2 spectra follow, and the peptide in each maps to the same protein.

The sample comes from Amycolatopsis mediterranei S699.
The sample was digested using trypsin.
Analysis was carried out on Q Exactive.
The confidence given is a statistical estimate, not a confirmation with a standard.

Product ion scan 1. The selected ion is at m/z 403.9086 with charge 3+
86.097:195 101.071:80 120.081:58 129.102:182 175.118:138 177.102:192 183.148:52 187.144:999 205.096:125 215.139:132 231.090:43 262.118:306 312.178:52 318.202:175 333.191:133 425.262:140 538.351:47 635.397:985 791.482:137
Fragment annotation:
175.118 y1 +R
312.178 y2 +H
425.262 y3 +L
538.351 y4 +L
635.397 y5 +P
318.202 y5^2
791.482 y7 +GV
215.139 b2 +TL
187.144 a2
177.102 int GF-CO
205.096 int GF
262.118 int GFG
86.097 immonium L/I
120.081 immonium F
Possible sequences:
  TLGFGVPLLHR	0.99

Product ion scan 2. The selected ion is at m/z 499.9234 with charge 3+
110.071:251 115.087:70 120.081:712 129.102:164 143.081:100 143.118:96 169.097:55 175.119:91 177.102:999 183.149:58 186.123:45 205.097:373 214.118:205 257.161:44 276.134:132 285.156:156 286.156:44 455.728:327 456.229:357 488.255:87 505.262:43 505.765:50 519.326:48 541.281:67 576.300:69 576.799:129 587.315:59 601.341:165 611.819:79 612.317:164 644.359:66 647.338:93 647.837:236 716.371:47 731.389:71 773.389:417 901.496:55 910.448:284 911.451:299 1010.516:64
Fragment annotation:
175.119 y1 +R
488.255 y5
601.341 y6 +L
716.371 y7 +D
773.389 y8 +G
910.448 y9 +H
455.728 y9^2
505.262 y10^2 +V
576.300 y12^2 +AA
611.819 y13^2 +A
647.338 y14^2 +A
205.097 b2 +GF
276.134 b3 +A
177.102 a2
115.087 int AA-CO
143.081 int AA
214.118 int AAA
285.156 int AAAA
110.071 immonium H
120.081 immonium F
456.229 y9^2 M+1
505.765 y10^2 M+1
911.451 y9 M+1
Possible sequences:
  GFAAAAVHGDLGQGAR	0.99

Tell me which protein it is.
RNA helicase (RAM_05630, A0A9R0NS15).

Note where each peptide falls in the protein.
TLGFGVPLLHR (125-135), GFAAAAVHGDLGQGAR (339-354).

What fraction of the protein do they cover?
27 of 598 residues (5%).